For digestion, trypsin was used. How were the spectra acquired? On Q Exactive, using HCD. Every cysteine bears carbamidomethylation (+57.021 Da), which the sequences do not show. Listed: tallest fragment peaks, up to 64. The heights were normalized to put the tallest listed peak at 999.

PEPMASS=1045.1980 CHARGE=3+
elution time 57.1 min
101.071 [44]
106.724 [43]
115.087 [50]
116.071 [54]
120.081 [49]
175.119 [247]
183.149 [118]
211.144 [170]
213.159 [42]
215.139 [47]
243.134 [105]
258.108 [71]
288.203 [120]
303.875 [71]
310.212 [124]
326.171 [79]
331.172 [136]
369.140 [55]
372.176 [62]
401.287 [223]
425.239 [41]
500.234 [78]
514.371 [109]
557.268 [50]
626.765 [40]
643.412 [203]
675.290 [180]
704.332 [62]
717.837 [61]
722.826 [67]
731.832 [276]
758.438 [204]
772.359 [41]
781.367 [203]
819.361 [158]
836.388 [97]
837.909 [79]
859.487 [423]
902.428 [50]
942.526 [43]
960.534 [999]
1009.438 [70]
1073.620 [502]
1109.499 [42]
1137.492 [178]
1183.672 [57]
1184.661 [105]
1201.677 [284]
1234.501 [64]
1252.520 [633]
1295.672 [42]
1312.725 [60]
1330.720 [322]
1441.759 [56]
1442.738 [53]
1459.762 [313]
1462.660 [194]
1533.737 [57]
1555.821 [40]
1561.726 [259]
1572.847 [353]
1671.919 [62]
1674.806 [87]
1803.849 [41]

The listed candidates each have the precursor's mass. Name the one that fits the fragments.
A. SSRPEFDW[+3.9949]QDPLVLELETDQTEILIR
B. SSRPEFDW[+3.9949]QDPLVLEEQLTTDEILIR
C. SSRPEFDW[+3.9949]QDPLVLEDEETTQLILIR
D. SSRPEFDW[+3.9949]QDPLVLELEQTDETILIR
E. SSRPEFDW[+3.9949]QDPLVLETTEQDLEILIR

Result: B, SSRPEFDW[+3.9949]QDPLVLEEQLTTDEILIR.

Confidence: fairly high
Peak labels:
101.071,imm(Q)
120.081,imm(F)
175.119,y1
183.149,int(PL-CO)
211.144,int(PL)
213.159,int(LV)
215.139,int(LT)
243.134,int(LE)
258.108,int(EQ)
288.203,y2
310.212,int(PLV)
326.171,int(DPL)
331.172,b3
372.176,int(LEE)
401.287,y3
425.239,int(DPLV)
500.234,int(LEEQ)
514.371,y4
557.268,b5
626.765,b10^2+
643.412,y5
675.290,b11^2+
704.332,b6
722.826,b12-H2O^2+
731.832,b12^2+
758.438,y6
772.359,b13-H2O^2+
781.367,b13^2+
819.361,b7
837.909,b14^2+
859.487,y7
902.428,b15^2+
942.526,y8-H2O
960.534,y8
1009.438,b8
1073.620,y9
1109.499,a9
1137.492,b9
1183.672,y10-H2O
1184.661,y10-NH3
1201.677,y10
1234.501,b10-H2O
1252.520,b10
1330.720,y11
1441.759,y12-H2O
1442.738,y12-NH3
1459.762,y12
1462.660,b12
1533.737,a13
1555.821,y13-NH3
1561.726,b13
1572.847,y13
1671.919,y14
1674.806,b14
1803.849,b15